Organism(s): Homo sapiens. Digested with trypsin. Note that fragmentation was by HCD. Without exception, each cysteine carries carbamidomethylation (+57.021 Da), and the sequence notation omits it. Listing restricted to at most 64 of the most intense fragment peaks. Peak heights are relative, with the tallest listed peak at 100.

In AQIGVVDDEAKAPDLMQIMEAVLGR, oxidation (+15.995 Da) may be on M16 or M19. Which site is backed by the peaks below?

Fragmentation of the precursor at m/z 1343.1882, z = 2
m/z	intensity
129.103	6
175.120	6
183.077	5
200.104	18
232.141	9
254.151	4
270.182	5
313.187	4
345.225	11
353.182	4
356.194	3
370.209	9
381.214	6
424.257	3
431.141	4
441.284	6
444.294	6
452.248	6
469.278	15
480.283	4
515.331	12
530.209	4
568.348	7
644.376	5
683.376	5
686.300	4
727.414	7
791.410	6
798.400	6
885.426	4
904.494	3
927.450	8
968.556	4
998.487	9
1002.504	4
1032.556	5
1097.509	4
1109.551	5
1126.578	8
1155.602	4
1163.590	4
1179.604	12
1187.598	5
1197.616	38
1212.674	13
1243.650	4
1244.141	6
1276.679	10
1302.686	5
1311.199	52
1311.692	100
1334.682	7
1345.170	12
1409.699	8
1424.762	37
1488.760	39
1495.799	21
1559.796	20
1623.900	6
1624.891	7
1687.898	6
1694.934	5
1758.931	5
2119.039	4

M19 carries the modification: AQIGVVDDEAKAPDLMQIM[Oxidation]EAVLGR. The modification must be on M19, not on M16, to fit y7 at 791.410, y8 at 904.494 and y9 at 1032.556.

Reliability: 0.99
Fragment ions: 175.120 [y1], 183.077 [b2-17], 200.104 [b2], 232.141 [y2], 270.182 [internal-IGV], 313.187 [b3], 345.225 [y3], 353.182 [b4-17], 370.209 [b4], 431.141 [internal-DDEA], 441.284 [a5], 444.294 [y4], 452.248 [b5-17], 469.278 [b5], 515.331 [y5], 568.348 [b6], 644.376 [y6], 683.376 [b7], 727.414 [y7-64], 791.410 [y7], 798.400 [b8], 904.494 [y8], 927.450 [b9], 968.556 [y9-64], 998.487 [b10], 1032.556 [y9], 1109.551 [b11-17], 1126.578 [b11], 1163.590 [y10], 1179.604 [b12-18], 1197.616 [b12], 1212.674 [y11-64], 1243.650 [y23^2], 1244.141 [y23^2 M+1], 1276.679 [y11], 1334.682 [precursor-17^2], 1409.699 [b14], 1424.762 [y13-64], 1488.760 [y13], 1495.799 [y14-64], 1559.796 [y14], 1623.900 [y15-64], 1624.891 [y15-64 M+1], 1687.898 [y15], 1694.934 [y16-64], 1758.931 [y16]